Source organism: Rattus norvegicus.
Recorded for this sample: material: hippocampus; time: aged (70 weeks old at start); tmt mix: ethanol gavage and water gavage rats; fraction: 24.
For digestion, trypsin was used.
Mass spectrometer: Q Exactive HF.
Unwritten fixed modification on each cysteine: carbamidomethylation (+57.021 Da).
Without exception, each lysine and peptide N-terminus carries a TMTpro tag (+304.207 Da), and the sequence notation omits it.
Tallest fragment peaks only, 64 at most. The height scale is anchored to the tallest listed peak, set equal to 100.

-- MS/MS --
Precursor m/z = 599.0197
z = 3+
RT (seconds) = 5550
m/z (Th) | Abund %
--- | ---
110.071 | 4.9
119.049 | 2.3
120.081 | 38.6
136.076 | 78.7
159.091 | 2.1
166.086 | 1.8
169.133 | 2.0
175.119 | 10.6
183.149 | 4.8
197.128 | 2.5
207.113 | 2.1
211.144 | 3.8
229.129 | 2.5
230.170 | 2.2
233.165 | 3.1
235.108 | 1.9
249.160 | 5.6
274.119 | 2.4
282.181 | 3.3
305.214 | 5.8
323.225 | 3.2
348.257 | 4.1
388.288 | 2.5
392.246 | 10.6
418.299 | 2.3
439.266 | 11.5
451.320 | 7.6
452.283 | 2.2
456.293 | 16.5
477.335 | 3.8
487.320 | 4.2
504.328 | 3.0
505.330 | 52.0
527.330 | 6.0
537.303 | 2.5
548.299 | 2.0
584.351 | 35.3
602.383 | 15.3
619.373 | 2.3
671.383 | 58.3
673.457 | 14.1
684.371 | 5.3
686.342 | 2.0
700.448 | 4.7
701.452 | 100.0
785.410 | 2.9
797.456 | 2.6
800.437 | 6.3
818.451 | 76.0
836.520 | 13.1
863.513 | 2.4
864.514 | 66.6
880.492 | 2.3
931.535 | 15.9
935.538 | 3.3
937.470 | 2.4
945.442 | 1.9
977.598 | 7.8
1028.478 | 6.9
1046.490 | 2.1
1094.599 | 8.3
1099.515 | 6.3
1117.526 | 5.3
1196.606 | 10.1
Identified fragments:
701.452: b4
136.076: imm. Y
818.451: y8
864.514: b5
671.383: y7
505.330: b2
120.081: imm. F
584.351: y6
456.293: y4
931.535: y9
602.383: b3
673.457: a4
836.520: a5
439.266: y4-NH3
392.246: b1
175.119: y1
1094.599: y10
977.598: b6
800.437: y8-H2O
527.330: y5
305.214: whole tag
183.149: internal LP-CO
487.320: b2-H2O
211.144: internal LP
477.335: a2
282.181: internal APL
229.129: y2-NH3
197.128: internal PV
207.113: internal FS-CO
169.133: internal PV-CO
235.108: internal FS
Shortlist:
1. SLPVYIFSGAPLAR (0.99)
Modifications: only the fixed ones
Theoretical neutral mass: 1794.0364 Da
Precursor mass error: +0.5 ppm
Share of listed intensity explained: 85%
Backbone bonds with an ion: 11 of 13
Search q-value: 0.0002